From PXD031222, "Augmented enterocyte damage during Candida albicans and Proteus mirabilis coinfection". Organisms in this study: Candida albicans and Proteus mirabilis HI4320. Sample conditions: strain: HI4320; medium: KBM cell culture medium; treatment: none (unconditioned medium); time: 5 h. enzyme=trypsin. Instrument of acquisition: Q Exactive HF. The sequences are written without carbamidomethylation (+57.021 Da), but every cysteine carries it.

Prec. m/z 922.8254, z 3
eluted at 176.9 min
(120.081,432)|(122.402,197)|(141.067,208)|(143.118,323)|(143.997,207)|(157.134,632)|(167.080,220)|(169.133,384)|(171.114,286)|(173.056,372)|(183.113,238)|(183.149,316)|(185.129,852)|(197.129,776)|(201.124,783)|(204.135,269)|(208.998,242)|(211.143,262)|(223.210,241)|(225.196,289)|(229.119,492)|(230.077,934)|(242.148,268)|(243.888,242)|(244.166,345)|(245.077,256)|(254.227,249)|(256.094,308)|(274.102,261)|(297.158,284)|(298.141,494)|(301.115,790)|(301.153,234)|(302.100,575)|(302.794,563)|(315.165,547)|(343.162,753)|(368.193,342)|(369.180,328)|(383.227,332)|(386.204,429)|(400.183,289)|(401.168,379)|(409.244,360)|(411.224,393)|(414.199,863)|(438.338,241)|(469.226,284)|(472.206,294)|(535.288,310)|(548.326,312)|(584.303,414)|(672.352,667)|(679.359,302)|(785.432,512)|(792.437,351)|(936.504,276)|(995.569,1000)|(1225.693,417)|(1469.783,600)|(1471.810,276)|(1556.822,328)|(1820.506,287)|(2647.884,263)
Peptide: GGDIALGIGDEVLSPVMFPILHSMIGK
Confidence in the match: 90%
Not ruled out: none close
Modifications: none | From protein: Peptidase T (pepT, B4EVF6) | Location: 100-126 | Organism: Proteus mirabilis | Measured neutral mass: 2765.454 Da | Order not fixed by the main ion series: G1-D3, L6-G7, I8-L13, P15-F18, P19-I20, S23-I25, G26-K27
Marked peaks:
imm F: 120.081
y2: 204.135
b3: 230.077
internal ALG: 242.148
internal GDE: 302.100
a4: 315.165
b4: 343.162
a5: 386.204
internal GDEV: 401.168
b5: 414.199
y5: 535.288
b7: 584.303
y6: 672.352
internal PILHSM: 679.359
y7: 785.432
y9: 995.569
y13: 1469.783
y14: 1556.822